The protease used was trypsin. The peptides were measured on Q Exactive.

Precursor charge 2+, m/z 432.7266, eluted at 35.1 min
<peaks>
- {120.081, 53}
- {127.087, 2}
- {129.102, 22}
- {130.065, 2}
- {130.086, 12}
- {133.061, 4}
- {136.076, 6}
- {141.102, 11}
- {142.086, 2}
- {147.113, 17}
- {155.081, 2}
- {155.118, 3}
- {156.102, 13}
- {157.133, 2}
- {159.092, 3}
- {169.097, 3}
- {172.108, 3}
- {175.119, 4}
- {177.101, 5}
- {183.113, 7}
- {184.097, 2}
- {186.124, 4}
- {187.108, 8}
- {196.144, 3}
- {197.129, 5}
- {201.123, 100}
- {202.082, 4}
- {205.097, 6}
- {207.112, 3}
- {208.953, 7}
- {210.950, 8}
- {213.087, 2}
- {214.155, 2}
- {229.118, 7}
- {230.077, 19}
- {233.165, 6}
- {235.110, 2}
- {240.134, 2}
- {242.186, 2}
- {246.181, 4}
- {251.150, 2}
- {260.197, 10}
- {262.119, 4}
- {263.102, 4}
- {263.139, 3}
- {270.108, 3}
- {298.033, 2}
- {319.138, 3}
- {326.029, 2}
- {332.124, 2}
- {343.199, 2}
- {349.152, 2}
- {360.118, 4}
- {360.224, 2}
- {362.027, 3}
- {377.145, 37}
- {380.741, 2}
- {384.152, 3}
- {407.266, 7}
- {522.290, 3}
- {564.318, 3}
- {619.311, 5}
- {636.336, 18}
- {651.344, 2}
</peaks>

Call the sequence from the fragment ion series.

The 2+ precursor at m/z 432.7266 corresponds to a neutral mass of 863.439 Da.

Take water plus a proton (19.018) as the start and read the y series from the C-terminus:
y1 147.113: +128.095 = K
y2 260.197: +113.084 = L/I
y3 407.266: +147.069 = F
y4 522.290: +115.024 = D
y5 636.336: +114.046 = N
How far from the last y ion to MH+? 228.11 = a mass that would fit D + L/I, or E + V, or M + P

That gives (228.11 Da)NDFLK; these steps do not settle the rest. L stands for leucine or isoleucine, which have the same mass.

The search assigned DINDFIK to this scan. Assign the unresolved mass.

The gap of 228.11 is DI, calculated 228.111.
The whole peptide comes to 863.439 Da, against 863.439 measured.

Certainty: confident, 98%
Interpreted peaks:
ion	m/z
imm F	120.081
y1-H2O	129.102
y1-NH3	130.086
y1	147.113
a2	201.123
int ND-CO	202.082
b2	229.118
int ND	230.077
y2-H2O	242.186
y2	260.197
int DF	263.102
int NDF	377.145
y3	407.266
y4	522.290
y5-NH3	619.311
y5	636.336